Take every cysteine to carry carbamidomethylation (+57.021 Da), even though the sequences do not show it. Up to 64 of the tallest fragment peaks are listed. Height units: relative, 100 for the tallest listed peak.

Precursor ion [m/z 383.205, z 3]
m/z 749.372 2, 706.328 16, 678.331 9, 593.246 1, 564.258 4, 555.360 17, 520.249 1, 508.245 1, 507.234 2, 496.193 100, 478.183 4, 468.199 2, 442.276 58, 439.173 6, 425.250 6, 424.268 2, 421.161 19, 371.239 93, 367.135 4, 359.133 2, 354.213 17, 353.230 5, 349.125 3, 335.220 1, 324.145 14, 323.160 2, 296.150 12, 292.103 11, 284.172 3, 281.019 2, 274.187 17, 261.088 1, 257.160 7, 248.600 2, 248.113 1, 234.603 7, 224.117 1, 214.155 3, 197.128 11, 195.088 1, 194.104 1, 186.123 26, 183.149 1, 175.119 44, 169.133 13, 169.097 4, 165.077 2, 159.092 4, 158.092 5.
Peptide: HWDGPLAPVR - very high, 99%
Modified residues: none | Share of listed intensity explained: 90% | Bond coverage: 8 of 9 | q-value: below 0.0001 | Observed mass: 1146.593 Da
Annotation:
m/z 749.372 2 "unknown", 706.328 16 "b6", 678.331 9 "a6", 593.246 1 "b5", 564.258 4 "unknown", 555.360 17 "y5", 520.249 1 "unknown", 508.245 1 "unknown", 507.234 2 "unknown", 496.193 100 "b4", 478.183 4 "b4-H2O", 468.199 2 "a4", 442.276 58 "y4", 439.173 6 "b3", 425.250 6 "y4-NH3", 424.268 2 "y4-H2O", 421.161 19 "b3-H2O", 371.239 93 "y3", 367.135 4 "unknown", 359.133 2 "int WDG", 354.213 17 "y3-NH3", 353.230 5 "y3-H2O", 349.125 3 "unknown", 335.220 1 "unknown", 324.145 14 "b2", 323.160 2 "unknown", 296.150 12 "a2", 292.103 11 "unknown", 284.172 3 "unknown", 281.019 2 "unknown", 274.187 17 "y2", 261.088 1 "unknown", 257.160 7 "y2-NH3", 248.600 2 "b4²⁺", 248.113 1 "unknown", 234.603 7 "unknown", 224.117 1 "unknown", 214.155 3 "unknown", 197.128 11 "int PV", 195.088 1 "unknown", 194.104 1 "unknown", 186.123 26 "y3²⁺", 183.149 1 "unknown", 175.119 44 "y1", 169.133 13 "int PV-CO", 169.097 4 "int AP", 165.077 2 "unknown", 159.092 4 "immonium W", 158.092 5 "y1-NH3".

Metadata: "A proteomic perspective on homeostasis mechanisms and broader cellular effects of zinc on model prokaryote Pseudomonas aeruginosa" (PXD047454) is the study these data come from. Sample source (organism): Pseudomonas aeruginosa PAO1. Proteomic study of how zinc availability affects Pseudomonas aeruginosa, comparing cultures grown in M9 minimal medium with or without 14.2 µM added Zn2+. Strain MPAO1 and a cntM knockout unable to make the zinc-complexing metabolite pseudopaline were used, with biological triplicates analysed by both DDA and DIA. The sample: material: cells; medium: M9 minimal medium; time: 16 h (mid-log phase). Proteolysis: trypsin. Instrument | Q Exactive.